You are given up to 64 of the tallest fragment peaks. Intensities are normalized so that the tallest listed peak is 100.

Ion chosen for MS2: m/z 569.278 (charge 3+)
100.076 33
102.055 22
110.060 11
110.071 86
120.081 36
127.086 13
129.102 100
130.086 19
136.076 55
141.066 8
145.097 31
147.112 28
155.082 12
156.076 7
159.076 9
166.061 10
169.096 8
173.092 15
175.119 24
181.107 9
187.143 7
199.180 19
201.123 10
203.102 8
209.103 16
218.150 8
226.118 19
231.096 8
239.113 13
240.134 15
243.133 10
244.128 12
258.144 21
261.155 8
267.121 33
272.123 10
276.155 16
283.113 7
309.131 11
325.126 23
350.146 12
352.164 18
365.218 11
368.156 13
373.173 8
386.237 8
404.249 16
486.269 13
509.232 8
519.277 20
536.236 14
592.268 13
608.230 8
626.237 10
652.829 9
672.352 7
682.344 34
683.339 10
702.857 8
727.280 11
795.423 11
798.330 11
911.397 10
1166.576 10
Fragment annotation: 147.112 y1; 276.155 y2; 404.249 y3; 519.277 y4; 682.344 y5; 795.423 y6; 702.857 y11^2; 173.092 b2; 798.330 b7; 129.102 y1-18; 130.086 y1-17; 258.144 y2-18; 386.237 y3-18; 155.082 b2-18; 145.097 a2; 350.146 internal-ETH-18; 368.156 internal-ETH; 373.173 internal-DKE; 509.232 internal-HEEL; 536.236 internal-YDKE; 102.055 imm(E); 110.071 imm(H); 136.076 imm(Y)
Proposed sequence: ATETHEELLYDKEK
Confidence in the match: 0.99
Lower-ranked matches: none
Modified residues: none; Chemical formula: C74H116N18O28; Intensity explained: 52%; Backbone bonds with an ion: 9 of 13; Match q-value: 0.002; Neutral mass: 1704.812 Da; Residues the ladder does not order: A1-T2, T4-E7

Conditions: The sample under study is from Arabidopsis thaliana. Immunoprecipitation-mass spectrometry was used to identify proteins interacting with the receptor-like kinase FERONIA in Arabidopsis, using FER-GFP transgenic plants. A control pull-down was compared with FER-GFP pull-downs at 0 h and 6 h. Cleaved with trypsin. Measured on Q Exactive Plus (HCD).